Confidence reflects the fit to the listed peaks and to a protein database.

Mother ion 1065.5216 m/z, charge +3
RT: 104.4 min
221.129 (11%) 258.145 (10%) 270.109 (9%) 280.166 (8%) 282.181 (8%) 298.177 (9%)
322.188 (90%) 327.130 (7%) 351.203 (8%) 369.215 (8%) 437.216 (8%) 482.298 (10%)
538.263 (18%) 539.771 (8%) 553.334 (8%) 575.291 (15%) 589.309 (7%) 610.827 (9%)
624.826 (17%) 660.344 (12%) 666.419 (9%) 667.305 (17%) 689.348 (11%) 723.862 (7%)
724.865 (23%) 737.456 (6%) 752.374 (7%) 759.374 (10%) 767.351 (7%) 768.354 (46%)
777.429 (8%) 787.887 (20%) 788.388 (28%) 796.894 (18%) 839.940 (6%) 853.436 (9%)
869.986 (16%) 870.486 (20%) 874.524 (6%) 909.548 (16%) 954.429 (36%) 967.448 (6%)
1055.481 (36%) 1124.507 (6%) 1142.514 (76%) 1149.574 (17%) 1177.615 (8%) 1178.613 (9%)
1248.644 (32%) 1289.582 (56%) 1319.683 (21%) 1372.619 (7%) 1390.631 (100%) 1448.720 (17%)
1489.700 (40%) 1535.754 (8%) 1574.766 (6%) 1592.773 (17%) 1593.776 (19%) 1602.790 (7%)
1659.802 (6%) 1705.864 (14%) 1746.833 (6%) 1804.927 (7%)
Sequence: APLSLALAHC[Carbamidomethyl]DVAESGLVTFSTWTETDFR
Match probability: 99%
Runners-up: -
Monoisotopic mass: 3193.5390 Da
Precursor mass error: +1.2 ppm
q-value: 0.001
Protein: Cytochrome b6-f complex iron-sulfur subunit, chloroplastic (petC, P49728)
Protein positions: 170-198
Precursor neutral mass: 3193.543 Da
Peptide ends: one end was not made by the enzyme
Annotated peaks: int. SGL at 258.145; int. PLS-H2O at 280.166; b3 at 282.181; int. PLS at 298.177; y2 at 322.188; b4-H2O at 351.203; b4 at 369.215; y3 at 437.216; b5 at 482.298; y4 at 538.263; b6 at 553.334; b11(2+) at 575.291; b12(2+) at 624.826; b13(2+) at 660.344; b7 at 666.419; y5 at 667.305; b14(2+) at 724.865; b8 at 737.456; b15-H2O(2+) at 759.374; y6 at 768.354; b16-H2O(2+) at 787.887; b16-H2O(2+) 13C at 788.388; b16(2+) at 796.894; b17(2+) at 853.436; b9 at 874.524; y7 at 954.429; y8 at 1055.481; y9-H2O at 1124.507; y9 at 1142.514; b11 at 1149.574; b12 at 1248.644; y10 at 1289.582; b13 at 1319.683; y11-H2O at 1372.619; y11 at 1390.631; b14 at 1448.720; y12 at 1489.700; b15 at 1535.754; b16-H2O at 1574.766; b16 at 1592.773; b16 13C at 1593.776; y13 at 1602.790; y14 at 1659.802; b17 at 1705.864; y15 at 1746.833; b18 at 1804.927

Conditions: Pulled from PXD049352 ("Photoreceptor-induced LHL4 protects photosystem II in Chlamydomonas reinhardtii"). Organism: Chlamydomonas reinhardtii. Proteins were proteolysed with trypsin. Mass spectrometer used: Orbitrap Exploris 480.